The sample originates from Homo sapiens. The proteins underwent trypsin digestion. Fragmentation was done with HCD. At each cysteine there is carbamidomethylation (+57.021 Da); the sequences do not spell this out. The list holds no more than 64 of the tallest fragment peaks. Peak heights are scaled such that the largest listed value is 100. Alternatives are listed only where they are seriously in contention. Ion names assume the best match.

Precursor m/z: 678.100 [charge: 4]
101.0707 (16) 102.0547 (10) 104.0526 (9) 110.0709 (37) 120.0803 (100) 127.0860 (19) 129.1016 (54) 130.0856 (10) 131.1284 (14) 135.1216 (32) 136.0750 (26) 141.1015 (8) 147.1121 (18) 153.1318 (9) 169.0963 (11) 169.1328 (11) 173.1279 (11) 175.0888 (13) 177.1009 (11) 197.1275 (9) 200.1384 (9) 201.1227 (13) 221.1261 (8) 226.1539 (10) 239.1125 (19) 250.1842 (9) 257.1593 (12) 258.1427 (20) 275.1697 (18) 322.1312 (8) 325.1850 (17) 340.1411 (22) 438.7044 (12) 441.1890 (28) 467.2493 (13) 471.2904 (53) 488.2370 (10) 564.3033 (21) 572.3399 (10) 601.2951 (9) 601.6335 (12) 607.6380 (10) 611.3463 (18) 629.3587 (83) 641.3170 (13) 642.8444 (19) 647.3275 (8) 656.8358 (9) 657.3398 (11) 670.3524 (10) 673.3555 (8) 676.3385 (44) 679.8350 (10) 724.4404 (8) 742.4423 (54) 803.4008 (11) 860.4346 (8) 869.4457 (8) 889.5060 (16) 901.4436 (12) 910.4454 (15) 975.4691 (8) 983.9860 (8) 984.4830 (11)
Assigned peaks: 147.1121 (y1 +K); 275.1697 (y2 +Q); 471.2904 (y4 +PV); 572.3399 (y5 +T); 629.3587 (y6 +G); 742.4423 (y7 +L); 889.5060 (y8 +F); 340.1411 (b3 +AMH); 441.1890 (b4 +T); 467.2493 (b9++); 910.4454 (b17++); 983.9860 (b18++ +F); 129.1016 (y1-H2O); 130.0856 (y1-NH3); 257.1593 (y2-H2O); 258.1427 (y2-NH3); 611.3463 (y6-H2O); 322.1312 (b3-H2O); 901.4436 (b17-H2O++); 975.4691 (b18-NH3++); 175.0888 (a2); 673.3555 (p-H2O++++); 141.1015 (int PA-CO); 169.0963 (int PA); 169.1328 (int PV-CO); 197.1275 (int PV); 226.1539 (int PK); 239.1125 (int HT); 325.1850 (int PVQ); 101.0707 (Imm-Q); 102.0547 (Imm-E); 104.0526 (Imm-M); 110.0709 (Imm-H); 120.0803 (Imm-F); 984.4830 (b18++ 13C)
Assignment: AMHTPKPAVGEEKDINTFLGTPVQK via the M+1 peak 55%; AMHTPKPAVGEEKDIN(+0.98)TFLGTPVQK 35%
The extra dalton could be deamidation or an isotope peak.
Observed mass: 2708.371 Da (M+1 peak)